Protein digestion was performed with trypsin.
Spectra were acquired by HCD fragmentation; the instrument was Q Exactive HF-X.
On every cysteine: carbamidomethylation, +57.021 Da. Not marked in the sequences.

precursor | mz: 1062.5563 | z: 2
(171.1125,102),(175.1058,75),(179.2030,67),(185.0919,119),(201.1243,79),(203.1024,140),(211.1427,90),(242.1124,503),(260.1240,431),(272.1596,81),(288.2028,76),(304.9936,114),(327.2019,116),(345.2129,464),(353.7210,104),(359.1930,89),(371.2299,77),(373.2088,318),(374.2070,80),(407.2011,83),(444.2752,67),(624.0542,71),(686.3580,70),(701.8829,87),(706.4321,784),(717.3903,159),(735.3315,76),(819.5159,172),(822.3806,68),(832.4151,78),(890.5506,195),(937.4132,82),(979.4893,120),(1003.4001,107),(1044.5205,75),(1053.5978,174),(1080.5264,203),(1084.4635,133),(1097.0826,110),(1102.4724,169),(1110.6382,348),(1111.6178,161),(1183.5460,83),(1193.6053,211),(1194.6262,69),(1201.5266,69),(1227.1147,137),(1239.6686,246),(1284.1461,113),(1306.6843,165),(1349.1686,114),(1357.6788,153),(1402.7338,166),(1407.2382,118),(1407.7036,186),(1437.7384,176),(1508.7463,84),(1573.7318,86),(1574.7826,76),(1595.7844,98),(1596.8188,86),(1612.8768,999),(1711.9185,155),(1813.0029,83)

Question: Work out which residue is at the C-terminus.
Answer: Lysine, written K.

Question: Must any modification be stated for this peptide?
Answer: No, none to report.

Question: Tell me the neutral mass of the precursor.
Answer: Subtract 1.00728 from the m/z and multiply the result by 2: 2123.098 Da.

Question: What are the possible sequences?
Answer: GILSGTSAMLLTFDEGEVRK
P(correct): 99%

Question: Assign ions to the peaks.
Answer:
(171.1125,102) b2,(175.1058,75) ?,(179.2030,67) ?,(185.0919,119) ?,(201.1243,79) ?,(203.1024,140) ?,(211.1427,90) ?,(242.1124,503) ?,(260.1240,431) ?,(272.1596,81) ?,(288.2028,76) ?,(304.9936,114) ?,(327.2019,116) ?,(345.2129,464) ?,(353.7210,104) ?,(359.1930,89) ?,(371.2299,77) b4,(373.2088,318) ?,(374.2070,80) ?,(407.2011,83) ?,(444.2752,67) ?,(624.0542,71) ?,(686.3580,70) ?,(701.8829,87) ?,(706.4321,784) ?,(717.3903,159) y6,(735.3315,76) ?,(819.5159,172) ?,(822.3806,68) ?,(832.4151,78) y7,(890.5506,195) ?,(937.4132,82) ?,(979.4893,120) y8,(1003.4001,107) ?,(1044.5205,75) ?,(1053.5978,174) ?,(1080.5264,203) y9,(1084.4635,133) ?,(1097.0826,110) ?,(1102.4724,169) ?,(1110.6382,348) ?,(1111.6178,161) ?,(1183.5460,83) ?,(1193.6053,211) y10,(1194.6262,69) ?,(1201.5266,69) ?,(1227.1147,137) ?,(1239.6686,246) ?,(1284.1461,113) ?,(1306.6843,165) y11,(1349.1686,114) ?,(1357.6788,153) ?,(1402.7338,166) ?,(1407.2382,118) ?,(1407.7036,186) b14,(1437.7384,176) y12,(1508.7463,84) ?,(1573.7318,86) ?,(1574.7826,76) ?,(1595.7844,98) y14,(1596.8188,86) ?,(1612.8768,999) ?,(1711.9185,155) ?,(1813.0029,83) ?
Probable second peptide in the scan: TTGIVFDSGDGVSHTVPIYEGYALPHAILR (3+, m/z 1062.55): 203.1024 is b2, 260.1240 is b3, 288.2028 is y2, 373.2088 is b4, 706.4321 is y6, 819.5159 is y7, 890.5506 is y8, 1110.6382 is y10, 1612.8768 is y14, 1813.0029 is y16